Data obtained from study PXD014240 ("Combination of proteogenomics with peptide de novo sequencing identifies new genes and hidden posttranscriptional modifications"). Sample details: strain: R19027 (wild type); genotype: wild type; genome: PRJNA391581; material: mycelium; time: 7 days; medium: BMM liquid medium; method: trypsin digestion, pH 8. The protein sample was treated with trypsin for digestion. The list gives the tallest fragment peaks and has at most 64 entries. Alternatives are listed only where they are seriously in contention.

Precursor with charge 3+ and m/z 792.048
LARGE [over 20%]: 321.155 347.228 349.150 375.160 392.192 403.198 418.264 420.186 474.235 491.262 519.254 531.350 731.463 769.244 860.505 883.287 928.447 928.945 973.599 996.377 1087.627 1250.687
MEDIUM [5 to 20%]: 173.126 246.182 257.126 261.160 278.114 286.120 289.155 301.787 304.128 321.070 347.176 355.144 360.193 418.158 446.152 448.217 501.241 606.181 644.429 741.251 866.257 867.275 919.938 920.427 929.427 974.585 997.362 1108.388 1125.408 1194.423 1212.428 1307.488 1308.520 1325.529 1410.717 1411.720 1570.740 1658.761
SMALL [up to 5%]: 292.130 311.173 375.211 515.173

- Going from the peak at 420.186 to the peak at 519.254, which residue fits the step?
  A gap of 99.068 fits valine (V), residue mass 99.068.

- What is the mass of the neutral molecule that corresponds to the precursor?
  Neutral mass = 3 × (m/z − 1.00728) = 2373.122 Da.

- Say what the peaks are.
  246.182 → y2
347.228 → y3
418.264 → y4
531.350 → y5
644.429 → y6
731.463 → y7
860.505 → y8
973.599 → y9
1087.627 → y10
1250.687 → y11
1410.717 → y12
1570.740 → y13
928.447 → y16²⁺
349.150 → b4
420.186 → b5
519.254 → b6
919.938 → y16-NH3²⁺
501.241 → b6-H2O
321.155 → a4
392.192 → a5
491.262 → a6
278.114 → internal YN
286.120 → internal PGM
292.130 → internal GYA
321.070 → internal C[Carbamidomethyl]C[Carbamidomethyl]
446.152 → internal PGMC[Carbamidomethyl]
606.181 → internal PGMC[Carbamidomethyl]C[Carbamidomethyl]
769.244 → internal PGMC[Carbamidomethyl]C[Carbamidomethyl]Y
1411.720 → y12 M+1

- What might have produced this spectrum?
  AGGYAVPGMC[Carbamidomethyl]C[Carbamidomethyl]YNIESIIATVK
Probability: 99%
Next best: n/a

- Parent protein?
  Fructose-bisphosphate aldolase (SMACR_07347, A0A8S8ZM75), residues 20 to 41.

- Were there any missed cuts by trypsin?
  None.